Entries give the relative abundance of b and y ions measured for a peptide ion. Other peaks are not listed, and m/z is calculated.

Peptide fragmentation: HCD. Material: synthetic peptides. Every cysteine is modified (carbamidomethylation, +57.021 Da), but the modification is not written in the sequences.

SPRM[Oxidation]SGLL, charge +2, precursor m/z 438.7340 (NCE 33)
132.102  58 [y1]
185.092  2 [b2]
244.618  3 [b4^2]
245.186  9 [y2]
288.134  4 [b5^2]
316.645  20 [b6^2]
341.193  6 [b3]
373.187  4 [b7^2]
488.229  4 [b4]
575.261  4 [b5]
632.282  100 [b6]
692.376  3 [y6]
745.366  57 [b7]
789.429  1 [y7]

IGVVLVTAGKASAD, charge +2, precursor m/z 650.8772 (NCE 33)
134.045  8 [y1]
171.113  23 [b2]
205.082  10 [y2]
270.181  100 [b3]
292.114  2 [y3]
360.680  1 [y8^2]
363.151  3 [y4]
369.250  80 [b4]
482.334  33 [b5]
491.246  15 [y5]
548.267  44 [y6]
581.402  6 [b6]
619.305  34 [y7]
682.450  1 [b7]
720.352  79 [y8]
810.508  2 [b9]
819.421  58 [y9]
932.505  41 [y10]
938.603  1 [b10]
1009.640  2 [b11]
1031.573  14 [y11]
1096.672  1 [b12]
1187.663  3 [y13]

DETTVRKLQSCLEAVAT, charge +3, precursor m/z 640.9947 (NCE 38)
120.066  100 [y1]
191.103  44 [y2]
245.077  41 [b2]
346.124  10 [b3]
447.172  4 [b4]
472.264  2 [b8^2]
536.293  4 [b9^2]
546.241  2 [b5]
579.809  3 [b10^2]
659.825  9 [b11^2]
716.367  8 [b12^2]
763.365  2 [y7]
780.888  17 [b13^2]
816.406  23 [b14^2]
830.437  11 [b7]
865.941  2 [b15^2]
901.459  3 [b16^2]
943.521  8 [b8]
1071.579  10 [b9]
1158.611  4 [b10]

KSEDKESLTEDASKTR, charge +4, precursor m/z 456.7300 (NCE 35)
175.119  25 [y1]
202.634  6 [y3^2]
216.134  8 [b2]
246.150  29 [y4^2]
276.167  53 [y2]
281.669  66 [y5^2]
339.182  30 [y6^2]
345.177  17 [b3]
359.174  7 [b6^2]
403.704  21 [y7^2]
404.262  52 [y3]
454.228  96 [y8^2]
455.572  7 [y12^3]
460.204  34 [b4]
491.294  100 [y4]
493.914  7 [y13^3]
510.770  23 [y9^2]
536.929  4 [y14^3]
554.286  38 [y10^2]
562.331  59 [y5]
565.939  65 [y15^3]
574.278  4 [b10^2]
588.299  12 [b5]
618.807  13 [y11^2]
631.791  15 [b11^2]
677.358  83 [y6]
682.854  8 [y12^2]
740.368  11 [y13^2]
804.373  5 [b7]
806.400  54 [y7]
907.448  58 [y8]

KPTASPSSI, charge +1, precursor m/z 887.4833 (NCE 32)
226.155  36 [b2]
327.203  8 [b3]
398.240  22 [b4]
403.219  52 [y4]
485.272  100 [b5]
490.251  15 [y5]
582.325  7 [b6]
669.357  8 [b7]
756.389  18 [b8]
759.388  30 [y8]

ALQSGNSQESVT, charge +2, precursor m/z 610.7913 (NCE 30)
120.066  100 [y1]
185.128  66 [b2]
219.134  45 [y2]
313.187  62 [b3]
400.219  24 [b4]
435.209  5 [y4]
457.241  7 [b5]
563.267  5 [y5]
571.283  32 [b6]
658.315  23 [b7]
786.374  26 [b8]
915.417  27 [b9]
1002.449  33 [b10]
1101.517  4 [b11]

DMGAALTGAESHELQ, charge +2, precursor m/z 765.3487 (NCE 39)
147.076  100 [y1]
247.075  24 [b2]
260.160  16 [y2]
304.096  52 [b3]
375.133  20 [b4]
446.170  10 [b5]
526.262  6 [y4]
613.294  7 [y5]
870.395  5 [y8]
971.443  5 [y9]

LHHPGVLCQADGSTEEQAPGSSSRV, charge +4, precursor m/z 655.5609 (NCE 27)
251.150  2 [b2]
345.182  77 [y7^2]
380.701  7 [y8^2]
388.209  5 [b3]
448.251  1 [y4]
521.766  2 [b9^2]
535.283  2 [y5]
542.283  6 [b5]
557.285  2 [b10^2]
577.930  5 [b16^3]
592.305  18 [y6]
614.798  2 [b11^2]
643.309  6 [b12^2]
644.295  5 [b18^3]
686.825  7 [b13^2]
689.358  100 [y7]
737.349  8 [b14^2]
760.395  11 [y8]
801.870  36 [b15^2]
866.391  31 [b16^2]
930.421  31 [b17^2]
965.939  41 [b18^2]
1228.589  2 [b11]

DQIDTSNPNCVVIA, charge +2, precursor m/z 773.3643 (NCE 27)
203.139  100 [y2]
244.093  89 [b2]
302.207  11 [y3]
357.177  28 [b3]
472.204  33 [b4]
660.284  12 [b6]
772.402  31 [y7]
774.326  19 [b7]
1145.453  17 [b10]
1244.521  18 [b11]
1343.590  16 [b12]

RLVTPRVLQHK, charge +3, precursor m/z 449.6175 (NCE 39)
147.113  48 [y1]
270.192  13 [b2]
284.172  21 [y2]
362.235  65 [b6^2]
369.261  26 [b3]
411.769  19 [b7^2]
439.272  1 [y7^2]
468.311  59 [b8^2]
470.309  34 [b4]
525.314  4 [y4]
532.340  100 [b9^2]
539.330  2 [y9^2]
567.361  6 [b5]
600.870  15 [b10^2]
624.383  5 [y5]
822.531  2 [b7]
935.615  5 [b8]
1063.673  12 [b9]